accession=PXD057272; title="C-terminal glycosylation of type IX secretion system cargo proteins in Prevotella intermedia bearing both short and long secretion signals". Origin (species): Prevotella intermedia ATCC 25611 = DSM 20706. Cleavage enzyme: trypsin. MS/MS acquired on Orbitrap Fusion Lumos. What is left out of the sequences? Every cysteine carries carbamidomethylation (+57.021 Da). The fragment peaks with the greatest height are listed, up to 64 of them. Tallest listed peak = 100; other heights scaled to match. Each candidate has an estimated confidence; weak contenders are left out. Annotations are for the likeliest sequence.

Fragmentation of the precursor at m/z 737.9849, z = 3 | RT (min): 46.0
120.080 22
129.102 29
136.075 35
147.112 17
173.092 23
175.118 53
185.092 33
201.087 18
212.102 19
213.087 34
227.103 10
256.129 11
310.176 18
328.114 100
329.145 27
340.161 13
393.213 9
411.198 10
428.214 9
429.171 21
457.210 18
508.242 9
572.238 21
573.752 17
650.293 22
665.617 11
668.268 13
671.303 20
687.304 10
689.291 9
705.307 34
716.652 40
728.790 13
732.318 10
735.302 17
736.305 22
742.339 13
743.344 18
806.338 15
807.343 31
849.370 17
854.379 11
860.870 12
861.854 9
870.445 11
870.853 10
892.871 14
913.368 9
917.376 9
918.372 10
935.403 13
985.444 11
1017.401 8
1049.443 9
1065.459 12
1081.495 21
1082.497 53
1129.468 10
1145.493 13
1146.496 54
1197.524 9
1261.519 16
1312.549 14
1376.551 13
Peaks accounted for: 136.075 = Imm-Y | 173.092 = a_2 | 175.118 = y_1 | 201.087 = b_2 | 329.145 = b_3 | 428.214 = b_4 | 668.268 = y_6 | 716.652 = prec-CH4SO+++ | 849.370 = y_9-CH4SO | 860.870 = y_16-CH4SO++ | 892.871 = y_16++ | 913.368 = y_9
Peptide candidates: {"AEQVYIDLLTDSGTGSM[Oxidation]SDR plus a calcium ion in place of two protons (+37.947 Da), site not determined": "low, 40%"}
Neutral mass: 2210.933 Da